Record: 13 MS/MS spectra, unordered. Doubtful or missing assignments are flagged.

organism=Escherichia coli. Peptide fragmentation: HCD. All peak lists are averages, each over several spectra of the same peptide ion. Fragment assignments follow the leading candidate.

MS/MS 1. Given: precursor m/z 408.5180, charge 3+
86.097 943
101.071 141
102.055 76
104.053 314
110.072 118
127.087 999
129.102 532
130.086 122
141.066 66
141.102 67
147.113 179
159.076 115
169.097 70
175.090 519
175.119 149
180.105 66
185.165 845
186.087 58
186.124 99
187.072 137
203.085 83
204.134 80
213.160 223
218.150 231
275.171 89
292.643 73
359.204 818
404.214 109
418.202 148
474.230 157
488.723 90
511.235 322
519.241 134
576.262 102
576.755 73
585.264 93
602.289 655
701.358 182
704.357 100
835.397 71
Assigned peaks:
147.113 y1 +K
218.150 y2 +A
404.214 y4 +GE
704.357 y6 +K[Carboxymethyl]N
835.397 y7 +M
418.202 y7^2
511.235 y9^2 +GE
576.755 y10^2 +M
203.085 b2 +AM
129.102 y1-H2O
130.086 y1-NH3
175.090 a2
102.055 Imm-E
104.053 Imm-M
Top hit: AMGEMK[Carboxymethyl]NGEAK
Match confidence: almost certain, 99%
Mods: carboxymethylation on K6; Chemical formula: C48H82N14O19S2; Bonds covered: 7 of 10; Organism: Escherichia coli

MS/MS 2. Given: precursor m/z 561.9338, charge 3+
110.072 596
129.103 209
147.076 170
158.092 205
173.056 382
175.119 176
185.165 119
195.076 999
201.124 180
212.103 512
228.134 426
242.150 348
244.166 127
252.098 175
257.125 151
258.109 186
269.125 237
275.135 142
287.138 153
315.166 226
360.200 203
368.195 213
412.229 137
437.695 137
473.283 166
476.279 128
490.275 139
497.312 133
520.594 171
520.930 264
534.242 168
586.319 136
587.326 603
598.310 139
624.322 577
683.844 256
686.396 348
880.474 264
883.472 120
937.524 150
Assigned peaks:
175.119 y1 +R
360.200 y4 +GAG
473.283 y5 +L
587.326 y6 +N
686.396 y7 +V
412.229 y8^2 +H
880.474 y9 +G
490.275 y10^2 +V
598.310 y12^2 +SE
683.844 y14^2 +GN
158.092 y1-NH3
242.150 internal LGA
110.072 Imm-H
Top hit: [Carboxymethyl]-QMGNSEVGHVNLGAGR
Match confidence: almost certain, 99%
Mods: carboxymethylation on the N-terminus; Chemical formula: C67H110N24O25S; Bonds covered: 10 of 15; Organism: Escherichia coli

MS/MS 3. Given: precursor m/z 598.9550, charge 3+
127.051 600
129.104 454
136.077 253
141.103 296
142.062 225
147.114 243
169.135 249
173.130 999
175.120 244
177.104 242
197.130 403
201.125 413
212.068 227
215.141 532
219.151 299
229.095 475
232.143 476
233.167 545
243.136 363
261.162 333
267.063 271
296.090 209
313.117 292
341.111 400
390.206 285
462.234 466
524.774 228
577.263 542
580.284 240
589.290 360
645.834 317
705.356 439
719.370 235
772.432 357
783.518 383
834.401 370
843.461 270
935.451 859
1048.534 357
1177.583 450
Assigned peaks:
175.120 y1 +R
232.143 y2 +G
462.234 y4 +TE
577.263 y5 +D
705.356 y6 +K
834.401 y7 +E
935.451 y8 +T
1048.534 y9 +I
524.774 y9^2
1177.583 y10 +E
589.290 y10^2
645.834 y11^2 +I
719.370 y12^2 +F
229.095 b2 +[Carbamidomethyl]-NG
580.284 y10-H2O^2
212.068 b2-NH3
341.111 b3-NH3
197.130 internal IT-H2O
215.141 internal IT
233.167 internal FI-CO
243.136 internal IE
261.162 internal FI
390.206 internal EFI
Top hit: [Carbamidomethyl]-NGEFIEITEKDTEGR
Match confidence: highly likely, 95%
Mods: carbamidomethylation on the N-terminus; Chemical formula: C75H119N21O30; Bonds covered: 12 of 14; Organism: Escherichia coli

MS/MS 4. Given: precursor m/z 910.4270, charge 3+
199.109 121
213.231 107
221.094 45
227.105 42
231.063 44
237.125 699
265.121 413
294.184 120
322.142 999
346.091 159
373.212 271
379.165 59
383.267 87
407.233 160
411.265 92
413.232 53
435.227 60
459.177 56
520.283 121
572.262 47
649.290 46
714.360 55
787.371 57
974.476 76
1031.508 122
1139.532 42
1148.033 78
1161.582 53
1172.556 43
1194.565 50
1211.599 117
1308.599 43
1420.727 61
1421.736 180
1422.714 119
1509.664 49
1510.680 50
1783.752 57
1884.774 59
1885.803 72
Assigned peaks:
373.212 y3 +PEK
520.283 y4 +F
714.360 y5 +H[Carbamidomethyl]
974.476 y7 +PY
1031.508 y8 +G
1194.565 y9 +Y
1308.599 y10 +N
1509.664 y12 +SN
1783.752 y14 +NC[Carbamidomethyl]
1884.774 y15 +T
1148.033 y19^2
265.121 b2 +TY
322.142 b3 +G
435.227 b4 +L
1139.532 y19-NH3^2
237.125 a2
407.233 a4
199.109 internal PT
221.094 internal YG
227.105 internal PE
411.265 internal PTIV
1510.680 y12 13C
1885.803 y15 13C
Top hit: TYGLPTIVTNC[Carbamidomethyl]SNNYGPYH[Carbamidomethyl]FPEK
Match confidence: almost certain, 99%
Mods: carbamidomethylation on C11 and carbamidomethylation on H19; Chemical formula: C123H177N31O38S; Bonds covered: 13 of 22; Organism: Escherichia coli

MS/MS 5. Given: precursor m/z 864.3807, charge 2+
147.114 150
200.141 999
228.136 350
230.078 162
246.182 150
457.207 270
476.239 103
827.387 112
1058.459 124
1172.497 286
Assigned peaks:
147.114 y1 +K
246.182 y2 +V
476.239 y4 +DD
827.387 y7 +TSY
1058.459 y9 +C[Carbamidomethyl]A
1172.497 y10 +N
228.136 b2 +[Carbamidomethyl]-GL
457.207 b4 +ND
200.141 a2
230.078 internal ND
Top hit: [Carbamidomethyl]-GLNDVNC[Carbamidomethyl]ATSYDDVK
Match confidence: almost certain, 98%
Mods: carbamidomethylation on the N-terminus and carbamidomethylation on C7; Chemical formula: C70H110N20O29S; Bonds covered: 8 of 14; Organism: Escherichia coli

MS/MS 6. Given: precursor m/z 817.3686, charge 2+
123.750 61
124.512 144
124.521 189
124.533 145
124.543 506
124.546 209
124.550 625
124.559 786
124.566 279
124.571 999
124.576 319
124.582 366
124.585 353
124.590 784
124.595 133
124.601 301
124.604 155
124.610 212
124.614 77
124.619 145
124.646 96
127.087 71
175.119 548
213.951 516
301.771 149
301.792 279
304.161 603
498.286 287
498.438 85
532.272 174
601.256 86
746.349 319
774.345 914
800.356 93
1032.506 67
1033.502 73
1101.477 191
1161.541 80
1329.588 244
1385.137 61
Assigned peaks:
175.119 y1 +R
304.161 y2 +E
532.272 y4 +VE
1032.506 y10
1161.541 y11 +E
1033.502 y10 13C
Top hit: [Carboxymethyl]-REEESAAAAEVEER
Match confidence: highly likely, 90%
Mods: carboxymethylation on the N-terminus; Chemical formula: C64H104N20O30; Bonds covered: 5 of 13; Organism: Escherichia coli

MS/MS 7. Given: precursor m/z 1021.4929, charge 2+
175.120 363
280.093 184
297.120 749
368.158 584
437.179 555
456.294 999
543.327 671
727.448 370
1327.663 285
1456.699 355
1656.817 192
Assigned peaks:
175.120 y1 +R
456.294 y4 +PAI
543.327 y5 +S
727.448 y7 +AL
1327.663 y12
1456.699 y13 +E
1656.817 y15 +SL
297.120 b2-H2O
368.158 b3-H2O
Top hit: [Carboxymethyl]-QQASLEEQNNDALSPAIR
Match confidence: highly likely, 90%
Mods: carboxymethylation on the N-terminus; Chemical formula: C83H136N26O34; Bonds covered: 7 of 17; Organism: Escherichia coli

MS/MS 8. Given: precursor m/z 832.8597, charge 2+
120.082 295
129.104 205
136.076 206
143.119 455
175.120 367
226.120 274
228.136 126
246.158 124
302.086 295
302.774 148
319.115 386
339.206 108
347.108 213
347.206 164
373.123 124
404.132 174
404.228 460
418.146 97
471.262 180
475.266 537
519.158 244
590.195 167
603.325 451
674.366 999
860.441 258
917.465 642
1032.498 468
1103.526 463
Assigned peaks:
175.120 y1 +R
246.158 y2 +A
347.206 y3 +T
404.228 y4 +G
475.266 y5 +A
603.325 y6 +Q
674.366 y7 +A
860.441 y8 +W
917.465 y9 +G
1032.498 y10 +D
1103.526 y11 +A
136.076 Imm-Y
Top hit: [Biotin]-DGYADGWAQAGTAR
Match confidence: almost certain, 99%
Mods: biotinylation on the N-terminus; Chemical formula: C71H101N21O24S; Bonds covered: 11 of 13; Organism: Escherichia coli

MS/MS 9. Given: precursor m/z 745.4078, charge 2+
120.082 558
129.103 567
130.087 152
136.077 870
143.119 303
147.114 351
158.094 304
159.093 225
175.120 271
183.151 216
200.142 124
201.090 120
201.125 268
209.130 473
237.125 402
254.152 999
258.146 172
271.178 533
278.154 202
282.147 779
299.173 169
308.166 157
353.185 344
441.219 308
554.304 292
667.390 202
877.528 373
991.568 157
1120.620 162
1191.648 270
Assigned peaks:
147.114 y1 +K
278.154 y2 +M
441.219 y3 +Y
554.304 y4 +L
667.390 y5 +L
877.528 y7 +PI
991.568 y8 +N
1120.620 y9 +E
1191.648 y10 +A
299.173 b2 +[Carbamidomethyl]-QI
129.103 y1-H2O
130.087 y1-NH3
282.147 b2-NH3
353.185 b3-NH3
158.094 a1
271.178 a2
201.090 internal AE
136.077 Imm-Y
Top hit: [Carbamidomethyl]-QIAENPILLYMK
Match confidence: almost certain, 99%
Mods: carbamidomethylation on the N-terminus; Chemical formula: C68H112N16O19S; Bonds covered: 9 of 11; Organism: Escherichia coli

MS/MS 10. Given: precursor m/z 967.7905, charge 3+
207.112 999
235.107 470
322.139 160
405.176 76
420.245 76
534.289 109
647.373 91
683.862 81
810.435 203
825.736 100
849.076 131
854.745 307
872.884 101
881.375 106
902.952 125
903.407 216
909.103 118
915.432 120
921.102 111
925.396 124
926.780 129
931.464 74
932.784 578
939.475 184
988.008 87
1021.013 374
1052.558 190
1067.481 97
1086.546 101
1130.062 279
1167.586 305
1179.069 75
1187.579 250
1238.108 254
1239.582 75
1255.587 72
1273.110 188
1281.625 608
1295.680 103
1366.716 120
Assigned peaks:
420.245 y4
534.289 y5 +N
647.373 y6 +L
810.435 y7 +Y
939.475 y8 +E
1052.558 y9 +L
1167.586 y10 +D
1295.680 y11 +K
1366.716 y12 +A
683.862 y12^2
902.952 y16^2
931.464 y17^2 +G
988.008 y18^2 +L
235.107 b2 +AY
322.139 b3 +S
925.396 b17^2
1130.062 y20-H2O^2
405.176 b4-H2O
207.112 a2
Top hit: AYSTDSNM[Carbamidomethyl]LGATHEAKDLEYLNSSVK
Match confidence: highly likely, 85%
Other possibilities: AYSTD[Carbamidomethyl]SNMLGATHEAKDLEYLNSSVK (less likely, 10%)
Too few site-determining ions to place the modification firmly.
Mods: carbamidomethylation on M8; Chemical formula: C123H193N33O46S; Bonds covered: 14 of 25; Organism: Escherichia coli

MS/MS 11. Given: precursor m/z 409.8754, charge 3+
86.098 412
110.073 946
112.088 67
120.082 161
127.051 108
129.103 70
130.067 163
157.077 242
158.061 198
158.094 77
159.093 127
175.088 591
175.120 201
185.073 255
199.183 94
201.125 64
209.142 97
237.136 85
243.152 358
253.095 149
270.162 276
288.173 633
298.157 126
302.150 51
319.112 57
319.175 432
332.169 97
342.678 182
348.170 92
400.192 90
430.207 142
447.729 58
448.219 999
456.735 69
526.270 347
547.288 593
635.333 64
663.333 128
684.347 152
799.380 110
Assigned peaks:
175.120 y1 +R
319.175 y3 +GS
448.219 y4 +E
547.288 y5 +V
684.347 y6 +H
342.678 y6^2
799.380 y7 +D
400.192 y7^2
456.735 y8^2 +L
158.094 y1-NH3
302.150 y3-NH3
430.207 y4-H2O
447.729 y8-H2O^2
298.157 b2-H2O
526.270 b4-H2O
663.333 b5-H2O
332.169 b5-H2O^2
288.173 a2
209.142 internal HV-CO
237.136 internal HV
253.095 internal DH
86.098 Imm-L/I
110.073 Imm-H
112.088 Imm-R-NH3
159.093 Imm-W
Top hit: WI[Oxidation]LDHVEGSR
Match confidence: almost certain, 99%
Mods: oxidation on I2; Chemical formula: C54H82N16O17; Bonds covered: 7 of 9; Organism: Escherichia coli

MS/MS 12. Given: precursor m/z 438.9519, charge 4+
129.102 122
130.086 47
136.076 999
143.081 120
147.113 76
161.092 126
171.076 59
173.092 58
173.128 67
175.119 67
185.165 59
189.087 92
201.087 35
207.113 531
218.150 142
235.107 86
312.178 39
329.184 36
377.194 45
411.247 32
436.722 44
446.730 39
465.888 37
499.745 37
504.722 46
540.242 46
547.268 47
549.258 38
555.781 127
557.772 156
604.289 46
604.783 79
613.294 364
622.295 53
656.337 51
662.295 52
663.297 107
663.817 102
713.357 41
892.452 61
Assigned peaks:
147.113 y1 +K
218.150 y2 +A
656.337 y6
713.357 y7 +G
235.107 b2 +AY
129.102 y1-H2O
130.086 y1-NH3
329.184 y3-H2O
207.113 a2
161.092 internal ST-CO
171.076 internal ST-H2O
173.092 internal AT
189.087 internal ST
201.087 internal EA
136.076 Imm-Y
Top hit: AYSTDSNM[Carbamidomethyl]LGATHEAK
Match confidence: more likely than not, 65%
Other possibilities: [Carbamidomethyl]-AYSTDSNMLGATHEAK (less likely, 20%); another sequence or form (less likely, 15%)
Too few site-determining ions to place the modification firmly.
Organism: Escherichia coli

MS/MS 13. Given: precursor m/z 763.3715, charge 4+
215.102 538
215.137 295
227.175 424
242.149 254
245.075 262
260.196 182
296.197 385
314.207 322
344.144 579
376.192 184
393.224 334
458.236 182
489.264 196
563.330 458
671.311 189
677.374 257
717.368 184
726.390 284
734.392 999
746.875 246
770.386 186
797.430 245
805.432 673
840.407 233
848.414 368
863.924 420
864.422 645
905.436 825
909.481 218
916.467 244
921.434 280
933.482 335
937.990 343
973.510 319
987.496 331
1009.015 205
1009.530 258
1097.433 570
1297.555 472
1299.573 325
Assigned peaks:
393.224 y3 +FAR
563.330 y5 +GI
677.374 y6 +N
734.392 y7 +G
805.432 y8 +A
933.482 y9 +Q
215.102 b2 +VD
344.144 b3 +E
746.875 b14^2
921.434 b16^2 +WY
376.192 y3-NH3
717.368 y7-NH3
916.467 y9-NH3
Top hit: VDEIATDVDKTPHAWYFQ[Deamidated]QAGNGIFAR
Match confidence: highly likely, 85%
Other possibilities: another sequence or form (less likely, 15%)
Mods: deamidation on Q18; Chemical formula: C138H200N36O43; Bonds covered: 10 of 26; Organism: Escherichia coli